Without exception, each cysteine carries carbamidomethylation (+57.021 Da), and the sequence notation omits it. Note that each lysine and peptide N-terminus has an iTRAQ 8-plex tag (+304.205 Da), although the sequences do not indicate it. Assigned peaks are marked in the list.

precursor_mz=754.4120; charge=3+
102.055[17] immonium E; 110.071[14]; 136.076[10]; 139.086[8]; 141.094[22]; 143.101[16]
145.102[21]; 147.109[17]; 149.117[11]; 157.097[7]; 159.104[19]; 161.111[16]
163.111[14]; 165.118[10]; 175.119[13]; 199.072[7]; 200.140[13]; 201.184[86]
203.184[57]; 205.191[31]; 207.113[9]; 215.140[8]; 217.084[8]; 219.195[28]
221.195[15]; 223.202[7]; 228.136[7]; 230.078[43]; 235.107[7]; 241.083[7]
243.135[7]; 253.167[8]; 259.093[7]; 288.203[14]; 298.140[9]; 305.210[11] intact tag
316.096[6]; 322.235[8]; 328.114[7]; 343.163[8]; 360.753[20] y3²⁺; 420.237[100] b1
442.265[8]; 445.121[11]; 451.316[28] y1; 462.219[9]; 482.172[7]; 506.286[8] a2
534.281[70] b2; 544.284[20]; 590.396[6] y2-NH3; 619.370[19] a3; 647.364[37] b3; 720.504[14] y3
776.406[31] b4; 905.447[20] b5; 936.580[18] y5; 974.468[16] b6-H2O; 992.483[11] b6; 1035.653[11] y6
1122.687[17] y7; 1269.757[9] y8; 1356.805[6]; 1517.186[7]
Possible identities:
1. DNLEESFSVSELRK (confident, 99%)
Mods: only the fixed ones; Chemical formula: C84[13C]14H161N25[15N]2O33; Theoretical neutral mass: 2260.2160 Da; Precursor error: -0.8 ppm; Bond coverage: 11 of 13; Observed mass: 2260.214 Da

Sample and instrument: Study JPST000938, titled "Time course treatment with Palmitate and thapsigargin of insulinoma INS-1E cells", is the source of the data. The sample originates from Rattus rattus. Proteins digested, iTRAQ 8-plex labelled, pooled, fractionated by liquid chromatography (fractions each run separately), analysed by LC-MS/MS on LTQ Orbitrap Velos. Sample conditions: material: INS-1E insulinoma cells; strain: INS-1E. Protease used: trypsin. MS instrument: LTQ Orbitrap Velos | fragmentation: HCD.